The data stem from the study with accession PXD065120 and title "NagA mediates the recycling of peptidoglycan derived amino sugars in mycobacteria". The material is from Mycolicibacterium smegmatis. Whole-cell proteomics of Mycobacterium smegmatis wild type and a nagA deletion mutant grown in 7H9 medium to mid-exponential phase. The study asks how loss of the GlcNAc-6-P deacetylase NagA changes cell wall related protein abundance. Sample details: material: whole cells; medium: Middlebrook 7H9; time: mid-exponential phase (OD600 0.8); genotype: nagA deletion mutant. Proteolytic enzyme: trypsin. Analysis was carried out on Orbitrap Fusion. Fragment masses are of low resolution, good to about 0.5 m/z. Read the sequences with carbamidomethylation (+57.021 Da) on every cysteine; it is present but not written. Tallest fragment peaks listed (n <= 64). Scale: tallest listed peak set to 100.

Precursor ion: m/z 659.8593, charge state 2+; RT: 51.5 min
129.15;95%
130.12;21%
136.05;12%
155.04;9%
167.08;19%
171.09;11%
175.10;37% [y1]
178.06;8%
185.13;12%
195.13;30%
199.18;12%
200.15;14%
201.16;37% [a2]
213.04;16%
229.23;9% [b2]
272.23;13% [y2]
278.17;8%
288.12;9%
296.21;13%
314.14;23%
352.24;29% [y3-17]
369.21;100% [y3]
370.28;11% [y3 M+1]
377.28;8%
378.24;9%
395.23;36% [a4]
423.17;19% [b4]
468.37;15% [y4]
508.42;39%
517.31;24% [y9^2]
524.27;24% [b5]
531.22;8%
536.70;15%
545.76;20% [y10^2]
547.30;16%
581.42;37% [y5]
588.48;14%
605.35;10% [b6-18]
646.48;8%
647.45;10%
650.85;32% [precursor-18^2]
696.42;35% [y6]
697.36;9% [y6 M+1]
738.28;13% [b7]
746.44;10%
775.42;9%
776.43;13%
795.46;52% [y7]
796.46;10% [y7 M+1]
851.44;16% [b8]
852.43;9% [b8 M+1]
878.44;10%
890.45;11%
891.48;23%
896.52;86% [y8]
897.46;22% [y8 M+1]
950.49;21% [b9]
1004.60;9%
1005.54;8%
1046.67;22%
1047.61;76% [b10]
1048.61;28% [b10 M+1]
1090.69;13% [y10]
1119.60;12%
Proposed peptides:
1. DLGHTVDLVPPR - 0.99
Mods: none
Chemical formula: C58H95N17O18
Neutral mass: 1317.704 Da
Residues the ladder does not order: D1-L2